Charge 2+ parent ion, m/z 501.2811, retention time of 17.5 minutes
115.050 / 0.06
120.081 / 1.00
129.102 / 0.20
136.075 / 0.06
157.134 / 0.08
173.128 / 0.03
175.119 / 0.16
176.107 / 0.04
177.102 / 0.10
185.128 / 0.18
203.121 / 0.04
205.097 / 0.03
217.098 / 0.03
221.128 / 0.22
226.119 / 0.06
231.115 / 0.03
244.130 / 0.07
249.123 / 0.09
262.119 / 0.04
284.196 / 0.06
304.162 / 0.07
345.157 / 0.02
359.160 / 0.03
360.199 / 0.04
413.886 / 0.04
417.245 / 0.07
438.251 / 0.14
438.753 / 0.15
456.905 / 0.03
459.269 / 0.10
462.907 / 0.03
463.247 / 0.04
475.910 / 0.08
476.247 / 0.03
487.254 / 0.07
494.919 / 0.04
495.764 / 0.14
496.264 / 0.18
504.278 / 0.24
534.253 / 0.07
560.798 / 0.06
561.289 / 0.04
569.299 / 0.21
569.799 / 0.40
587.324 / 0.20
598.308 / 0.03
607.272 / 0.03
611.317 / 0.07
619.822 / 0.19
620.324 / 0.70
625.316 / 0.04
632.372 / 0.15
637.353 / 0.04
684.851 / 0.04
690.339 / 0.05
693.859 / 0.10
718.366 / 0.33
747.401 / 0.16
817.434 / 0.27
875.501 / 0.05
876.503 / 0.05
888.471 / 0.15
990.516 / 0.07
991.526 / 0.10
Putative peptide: IAVMQVQGR
Reliability: very high
PTMs: none
Calculated mass: 1000.5488 Da
Error: -1.1 ppm
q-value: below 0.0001
Protein match: Metallophosphoesterase (Amuc_0072, B2ULC8)
Protein positions: 111-119
Protein's organism: Akkermansia muciniphila
Precursor neutral mass: 1000.548 Da
Identified fragments: [(175.119, "y1"), (360.199, "y3"), (459.269, "y4"), (587.324, "y5"), (718.366, "y6"), (817.434, "y7"), (888.471, "y8"), (185.128, "b2"), (284.196, "b3"), (157.134, "a2")]
Further peaks fit a co-eluting peptide: GGFTFDKDKSIER/3 at m/z 500.59, with b2 115.050, b3 262.119, y2 304.162, y3 417.245, y4 504.278, y5 632.372, y6 747.401, y8 990.516

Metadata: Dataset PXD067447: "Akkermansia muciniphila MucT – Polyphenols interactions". In terms of species, the sample is from Akkermansia muciniphila ATCC BAA-835. Conditions of this sample: strain: MucT (ATCC BAA-835); material: cells; medium: basal medium; treatment: vehicle control; time: 21 h. Protease used: trypsin. Setup: Orbitrap Exploris 480, HCD.